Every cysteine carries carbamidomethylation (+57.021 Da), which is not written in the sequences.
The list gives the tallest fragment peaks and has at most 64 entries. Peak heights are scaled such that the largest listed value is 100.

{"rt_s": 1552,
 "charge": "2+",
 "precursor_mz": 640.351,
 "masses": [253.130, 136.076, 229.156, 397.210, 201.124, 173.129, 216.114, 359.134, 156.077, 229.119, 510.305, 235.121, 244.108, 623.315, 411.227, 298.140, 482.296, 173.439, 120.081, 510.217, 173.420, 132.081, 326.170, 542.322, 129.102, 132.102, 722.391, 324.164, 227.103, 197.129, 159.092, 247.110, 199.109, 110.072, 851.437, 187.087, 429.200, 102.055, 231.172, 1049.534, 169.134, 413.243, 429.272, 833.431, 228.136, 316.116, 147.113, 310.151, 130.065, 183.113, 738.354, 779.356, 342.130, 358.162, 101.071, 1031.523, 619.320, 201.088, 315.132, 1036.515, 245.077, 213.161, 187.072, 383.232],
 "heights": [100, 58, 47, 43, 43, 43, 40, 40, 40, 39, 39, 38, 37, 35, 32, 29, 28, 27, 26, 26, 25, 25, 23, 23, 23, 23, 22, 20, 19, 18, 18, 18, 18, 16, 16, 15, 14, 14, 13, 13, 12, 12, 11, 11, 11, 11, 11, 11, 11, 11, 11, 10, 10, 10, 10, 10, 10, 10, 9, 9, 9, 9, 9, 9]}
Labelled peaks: 102.055 is E immonium; 110.072 is H immonium; 132.102 is y1; 201.124 is a2; 213.161 is y2-H2O; 229.119 is b2; 231.172 is y2; 358.162 is b3; 429.200 is b4; 429.272 is y4; 851.437 is b8; 1031.523 is b10-H2O; 1049.534 is b10
Candidate: IDEAIAHTPTVI
Match confidence: fairly confident
Close rivals: none
Chemical formula: C57H94N14O19; Calculated monoisotopic mass: 1278.6820 Da; Backbone bonds with an ion: 6 of 11; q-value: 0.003; Observed mass: 1278.687 Da; Termini: one end was not made by the enzyme; Stretches of unproven order: I1-D2, I5-T8, P9-T10

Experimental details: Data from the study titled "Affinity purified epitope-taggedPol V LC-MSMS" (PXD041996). Sample species: Arabidopsis thaliana. Sample conditions: strain: T87 cell line; material: cultured cells; genotype: stably expressing 3xFLAG-10xHis-NRPE1 and GFP; extract: anti-FLAG affinity purified Pol V complex; medium: JPL3 medium. The peptides come from proteins digested with trypsin. Fragment spectra were generated by HCD and measured on Q Exactive.